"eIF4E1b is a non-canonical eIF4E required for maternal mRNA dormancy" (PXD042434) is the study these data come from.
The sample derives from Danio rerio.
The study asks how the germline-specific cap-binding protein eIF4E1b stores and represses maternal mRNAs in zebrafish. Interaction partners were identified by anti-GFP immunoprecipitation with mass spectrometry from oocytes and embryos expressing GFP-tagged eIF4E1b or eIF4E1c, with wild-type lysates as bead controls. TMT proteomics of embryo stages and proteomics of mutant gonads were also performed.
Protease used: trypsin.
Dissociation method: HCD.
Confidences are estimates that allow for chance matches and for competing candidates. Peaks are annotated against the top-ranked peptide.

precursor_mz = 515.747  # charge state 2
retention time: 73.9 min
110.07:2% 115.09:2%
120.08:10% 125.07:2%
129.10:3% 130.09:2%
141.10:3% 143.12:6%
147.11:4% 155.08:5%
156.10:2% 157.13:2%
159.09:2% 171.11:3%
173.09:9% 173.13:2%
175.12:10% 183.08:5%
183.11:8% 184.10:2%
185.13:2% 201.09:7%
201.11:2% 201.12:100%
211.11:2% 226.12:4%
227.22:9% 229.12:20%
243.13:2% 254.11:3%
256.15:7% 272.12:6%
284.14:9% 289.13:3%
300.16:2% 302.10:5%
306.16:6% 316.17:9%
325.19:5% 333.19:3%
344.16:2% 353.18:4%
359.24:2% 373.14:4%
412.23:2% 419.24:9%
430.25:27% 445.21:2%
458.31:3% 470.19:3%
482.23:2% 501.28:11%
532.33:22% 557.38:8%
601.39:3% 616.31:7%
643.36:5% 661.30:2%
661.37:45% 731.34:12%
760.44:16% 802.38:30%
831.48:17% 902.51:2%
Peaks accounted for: 147.11 y1 +K | 333.19 y2 +W | 430.25 y3 +P | 501.28 y4 +A | 616.31 y5 +D | 731.34 y6 +D | 802.38 y7 +A | 229.12 b2 +DL | 300.16 b3 +A | 129.10 y1-H2O | 130.09 y1-NH3 | 316.17 y2-NH3 | 412.23 y3-H2O | 211.11 b2-H2O | 201.12 a2 | 157.13 internal-LA-CO | 185.13 internal-LA | 256.15 internal-PW-CO | 284.14 internal-PW | 302.10 internal-ADD | 373.14 internal-ADDA | 159.09 Imm-W
Proposed sequence: DLADDAPWK [99%]
Mods: none
Calculated mass: 1029.4767 Da
Share of listed intensity explained: 50%
Cleavages seen: 7 of 8
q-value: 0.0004
Residues whose order the peaks leave open: D1-L2